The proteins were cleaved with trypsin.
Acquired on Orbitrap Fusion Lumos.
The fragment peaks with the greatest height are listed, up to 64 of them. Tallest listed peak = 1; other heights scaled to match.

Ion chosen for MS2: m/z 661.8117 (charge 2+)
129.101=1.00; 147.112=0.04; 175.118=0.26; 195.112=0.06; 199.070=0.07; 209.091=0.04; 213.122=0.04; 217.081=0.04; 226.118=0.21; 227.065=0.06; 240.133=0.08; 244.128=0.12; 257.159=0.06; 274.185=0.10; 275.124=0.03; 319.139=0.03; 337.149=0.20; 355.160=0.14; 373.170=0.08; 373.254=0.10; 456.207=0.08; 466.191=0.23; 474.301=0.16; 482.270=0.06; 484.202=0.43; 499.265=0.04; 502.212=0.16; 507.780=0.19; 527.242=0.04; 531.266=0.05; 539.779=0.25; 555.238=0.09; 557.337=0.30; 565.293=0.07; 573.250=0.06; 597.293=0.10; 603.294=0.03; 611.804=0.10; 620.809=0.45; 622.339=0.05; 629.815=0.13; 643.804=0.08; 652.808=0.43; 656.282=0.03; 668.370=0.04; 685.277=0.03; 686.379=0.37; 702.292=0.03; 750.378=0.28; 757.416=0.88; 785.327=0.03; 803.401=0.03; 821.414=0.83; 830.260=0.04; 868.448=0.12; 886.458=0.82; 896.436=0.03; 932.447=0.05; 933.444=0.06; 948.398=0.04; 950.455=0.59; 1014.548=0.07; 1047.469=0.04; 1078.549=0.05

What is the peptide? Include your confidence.
EDKEAEM(+15.99)TVVR
Chance of being right: 99%
Competing matches: none found

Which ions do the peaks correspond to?
175.118: y1, 217.081: a2, 227.065: b2-H2O, 244.128: int(DK), 257.159: y2-NH3, 274.185: y2, 355.160: b3-H2O, 373.170: b3, 373.254: y3, 474.301: y4, 484.202: b4-H2O, 502.212: b4, 507.780: y9-CH4SO++, 531.266: y9-NH3++, 539.779: y9++, 555.238: b5-H2O, 557.337: y5-CH4SO, 565.293: y10-CH4SO++, 573.250: b5, 597.293: y10++, 629.815: parent-CH4SO++, 652.808: parent-H2O++, 686.379: y6-CH4SO, 702.292: b6, 750.378: y6, 757.416: y7-CH4SO, 785.327: b7-CH4SO, 803.401: y7-H2O, 821.414: y7, 886.458: y8-CH4SO, 932.447: y8-H2O, 933.444: y8-H2O iso1, 950.455: y8, 1014.548: y9-CH4SO, 1078.549: y9

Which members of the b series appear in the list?
b3, b4, b5 and b6.